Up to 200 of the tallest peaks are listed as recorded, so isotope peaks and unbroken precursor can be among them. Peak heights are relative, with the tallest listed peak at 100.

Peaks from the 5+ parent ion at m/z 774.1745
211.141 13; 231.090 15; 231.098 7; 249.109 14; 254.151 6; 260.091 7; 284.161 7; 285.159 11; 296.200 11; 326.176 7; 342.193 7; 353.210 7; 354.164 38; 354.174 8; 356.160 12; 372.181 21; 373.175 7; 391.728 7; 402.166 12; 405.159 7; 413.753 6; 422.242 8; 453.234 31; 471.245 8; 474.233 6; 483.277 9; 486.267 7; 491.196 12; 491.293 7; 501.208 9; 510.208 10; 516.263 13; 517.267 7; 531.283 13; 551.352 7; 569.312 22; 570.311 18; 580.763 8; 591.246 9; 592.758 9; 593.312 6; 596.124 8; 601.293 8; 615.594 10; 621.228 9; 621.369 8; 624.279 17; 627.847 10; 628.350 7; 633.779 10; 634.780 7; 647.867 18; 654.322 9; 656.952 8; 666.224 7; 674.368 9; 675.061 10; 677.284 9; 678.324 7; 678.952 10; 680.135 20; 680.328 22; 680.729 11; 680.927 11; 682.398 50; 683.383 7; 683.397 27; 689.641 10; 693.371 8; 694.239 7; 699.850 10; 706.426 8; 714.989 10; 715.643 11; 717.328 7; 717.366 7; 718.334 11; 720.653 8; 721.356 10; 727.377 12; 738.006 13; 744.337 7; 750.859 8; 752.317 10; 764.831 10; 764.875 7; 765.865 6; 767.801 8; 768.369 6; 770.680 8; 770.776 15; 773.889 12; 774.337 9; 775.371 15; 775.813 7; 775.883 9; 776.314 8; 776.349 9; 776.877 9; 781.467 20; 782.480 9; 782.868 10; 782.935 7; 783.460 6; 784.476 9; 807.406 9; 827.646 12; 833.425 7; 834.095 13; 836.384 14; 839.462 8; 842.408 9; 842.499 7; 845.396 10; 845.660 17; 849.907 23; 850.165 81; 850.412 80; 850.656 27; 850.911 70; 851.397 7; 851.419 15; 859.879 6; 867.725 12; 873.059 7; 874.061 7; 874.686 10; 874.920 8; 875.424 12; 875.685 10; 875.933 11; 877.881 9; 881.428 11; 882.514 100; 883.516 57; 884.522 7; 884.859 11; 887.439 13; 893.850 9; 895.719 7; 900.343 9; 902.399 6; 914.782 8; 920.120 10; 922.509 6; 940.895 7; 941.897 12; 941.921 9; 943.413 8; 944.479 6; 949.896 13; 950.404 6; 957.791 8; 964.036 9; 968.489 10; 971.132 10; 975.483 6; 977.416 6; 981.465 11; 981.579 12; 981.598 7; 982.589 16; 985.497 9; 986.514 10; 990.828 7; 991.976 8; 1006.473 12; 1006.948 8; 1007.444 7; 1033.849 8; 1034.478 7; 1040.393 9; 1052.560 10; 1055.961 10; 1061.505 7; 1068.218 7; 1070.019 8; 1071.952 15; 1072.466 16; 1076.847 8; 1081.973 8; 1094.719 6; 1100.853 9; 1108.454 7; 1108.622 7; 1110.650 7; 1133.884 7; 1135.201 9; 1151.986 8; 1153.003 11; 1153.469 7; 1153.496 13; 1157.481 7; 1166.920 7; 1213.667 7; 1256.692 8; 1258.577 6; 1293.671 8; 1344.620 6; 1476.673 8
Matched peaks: 569.312 [y5], 285.159 [y5 2+], 682.398 [y6 +L], 781.467 [y7 +V], 882.514 [y8 +T], 981.579 [y9 +V], 491.293 [y9 2+], 627.847 [y11 2+ +C[+57.0215]I], 693.371 [y12 2+ +M], 990.828 [y25 3+], 1033.849 [y26 3+ +E], 1076.847 [y27 3+ +E], 372.181 [b3 +EEL], 471.245 [b4 +V], 768.369 [b7 +PAE], 354.164 [b3-H2O], 453.234 [b4-H2O], 231.098 [a2], 770.776 [precursor-NH3 5+], 405.159 [internal LMC[+57.0215]], 628.350 [y11 2+ isotope], 683.397 [y6 isotope], 883.516 [y8 isotope], 884.522 [y8 2nd isotope]
Top candidate: EELVPAEETEQDKEHTC[+57.0215]ETLLMC[+57.0215]IVTVLSHGLR
Probability correct: 90%
Precursor error: -4.5 ppm
Backbone bonds with an ion: 12 of 32
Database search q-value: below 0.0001
Source protein: Inositol 1,4,5-trisphosphate-gated calcium channel ITPR1 (ITPR1, Q14643)
Residues: 2520-2552
Precursor neutral mass: 3865.836 Da
Order taken from the database: E1-L3, P5-A6, T9-L21, C23-I24, S29-R33

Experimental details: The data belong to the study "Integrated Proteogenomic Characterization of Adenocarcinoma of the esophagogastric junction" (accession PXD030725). Source organism: Homo sapiens. Peptides were produced with trypsin as the protease. Instrument: autoflex.